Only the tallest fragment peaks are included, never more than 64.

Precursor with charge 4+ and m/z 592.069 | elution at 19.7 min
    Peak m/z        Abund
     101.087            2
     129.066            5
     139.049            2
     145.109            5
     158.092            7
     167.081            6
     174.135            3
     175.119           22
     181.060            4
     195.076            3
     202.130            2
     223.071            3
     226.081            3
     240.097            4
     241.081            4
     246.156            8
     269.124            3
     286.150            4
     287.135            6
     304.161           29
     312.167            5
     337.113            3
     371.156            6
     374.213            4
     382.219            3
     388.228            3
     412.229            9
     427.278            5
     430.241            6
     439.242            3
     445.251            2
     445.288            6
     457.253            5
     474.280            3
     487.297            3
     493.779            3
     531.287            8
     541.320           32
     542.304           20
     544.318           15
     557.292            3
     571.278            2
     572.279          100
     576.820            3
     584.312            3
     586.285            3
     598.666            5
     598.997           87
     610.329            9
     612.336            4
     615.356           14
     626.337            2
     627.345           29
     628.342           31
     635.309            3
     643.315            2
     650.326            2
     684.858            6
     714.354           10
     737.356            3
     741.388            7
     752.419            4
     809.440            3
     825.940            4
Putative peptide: [iTRAQ4plex]-GPTGDPGK[iTRAQ4plex]NGDK[iTRAQ4plex]GHAGLAGAR
Reliability: confident
Chemical formula: C91[13C]9H165N32[15N]3O31
Theoretical neutral mass: 2364.2624 Da
Share of listed intensity explained: 52%
Bond coverage: 13 of 20
Taxon: Homo sapiens
Observed mass: 2364.247 Da
Peak annotations: 129.066 (internal-AG), 145.109 (tag ion), 158.092 (y1-NH3), 174.135 (a1), 175.119 (y1), 202.130 (b1), 246.156 (y2), 286.150 (y3-NH3), 371.156 (internal-PTGD), 374.213 (y4), 382.219 (b3-H2O), 388.228 (internal-DK[iTRAQ4plex]), 427.278 (internal-PGK[iTRAQ4plex]), 439.242 (b4-H2O), 445.251 (internal-GDK[iTRAQ4plex]), 457.253 (b4), 487.297 (y5), 541.320 (y10^2), 542.304 (internal-DPGK[iTRAQ4plex]), 544.318 (y6), 572.279 (b5), 584.312 (b14^3), 598.666 (y16^3), 615.356 (y7), 627.345 (y12^2), 752.419 (y8), 809.440 (y9)

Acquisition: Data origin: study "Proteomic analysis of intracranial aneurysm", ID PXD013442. Sample source (organism): Homo sapiens. Protease for the digest: trypsin. Acquired on LTQ Orbitrap with HCD.